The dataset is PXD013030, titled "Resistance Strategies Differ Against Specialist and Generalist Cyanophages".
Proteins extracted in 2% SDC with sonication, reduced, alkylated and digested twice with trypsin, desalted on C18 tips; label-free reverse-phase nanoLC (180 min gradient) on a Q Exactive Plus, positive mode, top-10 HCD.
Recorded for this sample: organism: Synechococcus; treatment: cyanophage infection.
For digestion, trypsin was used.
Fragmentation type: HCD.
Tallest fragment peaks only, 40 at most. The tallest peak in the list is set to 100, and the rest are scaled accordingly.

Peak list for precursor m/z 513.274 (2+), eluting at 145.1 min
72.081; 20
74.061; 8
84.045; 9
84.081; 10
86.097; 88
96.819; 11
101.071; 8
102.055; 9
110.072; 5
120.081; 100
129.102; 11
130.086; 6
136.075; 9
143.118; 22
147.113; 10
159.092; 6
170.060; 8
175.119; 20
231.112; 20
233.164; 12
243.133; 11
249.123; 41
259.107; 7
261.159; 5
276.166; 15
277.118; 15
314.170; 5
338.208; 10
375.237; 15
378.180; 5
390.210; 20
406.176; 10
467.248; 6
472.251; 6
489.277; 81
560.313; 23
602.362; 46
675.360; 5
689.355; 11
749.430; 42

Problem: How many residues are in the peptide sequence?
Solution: Peptide length = 8 residues.

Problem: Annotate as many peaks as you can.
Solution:
- 175.119: y1 +R
- 276.166: y2 +T
- 375.237: y3 +V
- 489.277: y4 +N
- 602.362: y5 +L
- 749.430: y6 +F
- 277.118: b2 +EF
- 472.251: y4-NH3
- 259.107: b2-H2O
- 406.176: b3-H2O
- 102.055: a1
- 249.123: a2
- 233.164: internal FL-CO
- 261.159: internal FL
- 72.081: Imm-V
- 74.061: Imm-T
- 84.045: Imm-E-H2O
- 86.097: Imm-L/I
- 120.081: Imm-F

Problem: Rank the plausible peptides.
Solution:
1) EFFLNVTR (high)